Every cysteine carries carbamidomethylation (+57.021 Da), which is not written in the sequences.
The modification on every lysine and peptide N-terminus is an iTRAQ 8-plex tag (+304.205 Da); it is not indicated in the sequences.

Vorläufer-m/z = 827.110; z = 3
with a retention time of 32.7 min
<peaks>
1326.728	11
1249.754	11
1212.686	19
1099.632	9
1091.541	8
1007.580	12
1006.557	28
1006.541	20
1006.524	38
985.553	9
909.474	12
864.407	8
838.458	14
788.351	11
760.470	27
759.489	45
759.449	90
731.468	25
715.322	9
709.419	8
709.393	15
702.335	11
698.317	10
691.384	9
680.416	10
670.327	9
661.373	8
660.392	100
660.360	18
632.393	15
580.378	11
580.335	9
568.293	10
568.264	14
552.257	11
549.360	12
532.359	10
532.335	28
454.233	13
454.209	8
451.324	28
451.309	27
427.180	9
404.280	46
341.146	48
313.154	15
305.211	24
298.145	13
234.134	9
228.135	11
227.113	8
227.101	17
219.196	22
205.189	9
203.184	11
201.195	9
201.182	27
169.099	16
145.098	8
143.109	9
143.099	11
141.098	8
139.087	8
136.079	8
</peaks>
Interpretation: VQQVPENINFPAEEEK
Estimated confidence: confident, 99%
PTMs: only the fixed ones | Monoisotopic mass: 2478.3216 Da | Share of listed intensity explained: 36% | Bond coverage: 11 of 15 | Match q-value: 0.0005 | Residues whose order the peaks leave open: V4-E6, N7-I8
Assigned peaks: 305.211 is whole tag, 341.146 is PEN internal, 404.280 is b1, 427.180 is PAEE internal, 451.324 is y1, 532.335 is b2, 568.293 is y7-H2O++, 632.393 is a3, 660.392 is b3, 691.384 is y3-H2O, 709.393 is y3, 838.458 is y4, 909.474 is y5, 985.553 is b6, 1006.541 is y6, 1212.686 is b8, 1326.728 is b9

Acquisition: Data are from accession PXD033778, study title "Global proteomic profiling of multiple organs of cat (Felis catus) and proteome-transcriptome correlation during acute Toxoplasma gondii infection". The material is from Felis catus. Sample conditions: time: 7 days post-infection. Proteins were cut into peptides with trypsin. The spectra were recorded on TripleTOF 5600.